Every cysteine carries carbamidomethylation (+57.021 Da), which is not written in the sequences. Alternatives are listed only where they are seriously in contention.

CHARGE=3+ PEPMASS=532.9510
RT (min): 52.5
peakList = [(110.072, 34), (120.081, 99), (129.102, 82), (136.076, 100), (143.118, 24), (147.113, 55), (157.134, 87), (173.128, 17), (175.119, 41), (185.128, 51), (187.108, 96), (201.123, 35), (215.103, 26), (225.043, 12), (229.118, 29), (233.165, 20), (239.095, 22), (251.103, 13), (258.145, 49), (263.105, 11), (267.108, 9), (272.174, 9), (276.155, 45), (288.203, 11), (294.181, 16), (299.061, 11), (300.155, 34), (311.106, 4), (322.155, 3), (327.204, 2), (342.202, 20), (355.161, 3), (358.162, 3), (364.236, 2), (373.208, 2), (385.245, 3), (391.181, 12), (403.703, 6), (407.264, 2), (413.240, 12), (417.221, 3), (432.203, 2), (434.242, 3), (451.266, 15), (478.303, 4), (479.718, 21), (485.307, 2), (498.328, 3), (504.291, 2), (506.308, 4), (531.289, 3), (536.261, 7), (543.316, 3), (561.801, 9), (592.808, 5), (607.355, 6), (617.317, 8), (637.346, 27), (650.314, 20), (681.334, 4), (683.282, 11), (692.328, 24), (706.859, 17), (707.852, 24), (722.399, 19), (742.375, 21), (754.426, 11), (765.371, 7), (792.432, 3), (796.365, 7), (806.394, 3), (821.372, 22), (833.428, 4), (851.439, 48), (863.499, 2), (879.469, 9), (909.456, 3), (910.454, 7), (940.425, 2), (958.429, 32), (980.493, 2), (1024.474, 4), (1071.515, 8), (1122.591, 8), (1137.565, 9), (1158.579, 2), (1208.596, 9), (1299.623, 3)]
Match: IAIDLLHEGMIDEK
ID confidence: very high
Share of listed intensity explained: 42%
Neutral mass: 1595.831 Da
Assigned peaks:
ion	m/z
Imm-H	110.07
y1-H2O	129.10
y1	147.11
a2	157.13
b2	185.13
y2-H2O	258.15
y2	276.16
internal-AID	300.16
internal-IDL	342.20
internal-IDE	358.16
internal-LLH	364.24
a4	385.25
y3	391.18
b4	413.24
y8++	479.72
y9++	536.26
y10++	592.81
y11++	650.31
y6	692.33
y12++	706.86
y13++	742.38
y7	821.37
y8-H2O	940.43
y8	958.43
y9	1071.52
y11	1299.62

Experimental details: Enzyme: trypsin. The peptides were measured on Q Exactive HF.